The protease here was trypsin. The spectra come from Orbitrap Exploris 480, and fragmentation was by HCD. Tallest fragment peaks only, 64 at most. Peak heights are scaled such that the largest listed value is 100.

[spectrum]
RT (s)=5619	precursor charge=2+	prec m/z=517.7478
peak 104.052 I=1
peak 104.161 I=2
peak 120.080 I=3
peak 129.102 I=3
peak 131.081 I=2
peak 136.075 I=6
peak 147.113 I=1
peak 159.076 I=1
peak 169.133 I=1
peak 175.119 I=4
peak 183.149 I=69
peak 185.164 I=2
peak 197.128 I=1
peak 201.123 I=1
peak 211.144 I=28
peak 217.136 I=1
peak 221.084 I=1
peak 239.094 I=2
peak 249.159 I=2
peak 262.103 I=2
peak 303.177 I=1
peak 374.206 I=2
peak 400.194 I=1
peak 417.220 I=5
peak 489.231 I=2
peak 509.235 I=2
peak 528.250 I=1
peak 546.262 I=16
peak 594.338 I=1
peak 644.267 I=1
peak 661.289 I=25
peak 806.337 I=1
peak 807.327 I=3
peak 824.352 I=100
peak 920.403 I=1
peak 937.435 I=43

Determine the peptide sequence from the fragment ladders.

Charge 2+ and m/z 517.7478 put the neutral mass of the precursor at 1033.481 Da.

With water plus a proton (19.018) as the starting point, the y ladder from the C-terminus reads:
y1 175.119: +156.101 = R
y2 303.177: +128.058 = Q
y3 417.220: +114.043 = N
y4 546.262: +129.042 = E
y5 661.289: +115.027 = D
y6 824.352: +163.063 = Y
y7 937.435: +113.083 = L/I
From the last y ion to the intact peptide (MH+): 97.05 = P

b series, N-terminal end first, starting from the mass of a proton (1.007):
b2 211.144: +210.137 = a gap that fits L/I + P (order open)
b3 374.206: +163.062 = Y
b4 489.231: +115.025 = D

The assignment is PLYDENQR, and calculation gives its mass as 1033.483 Da. The ladders do not distinguish L from I.

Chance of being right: 0.99
Interpreted peaks:
- 175.12: y(1)
- 303.18: y(2)
- 417.22: y(3)
- 546.26: y(4)
- 661.29: y(5)
- 824.35: y(6)
- 937.44: y(7)
- 211.14: b(2)
- 374.21: b(3)
- 489.23: b(4)
- 400.19: y(3)-17
- 528.25: y(4)-18
- 644.27: y(5)-17
- 806.34: y(6)-18
- 807.33: y(6)-17
- 920.40: y(7)-17
- 183.15: a(2)
- 509.24: precursor-17^2
- 136.08: immonium Y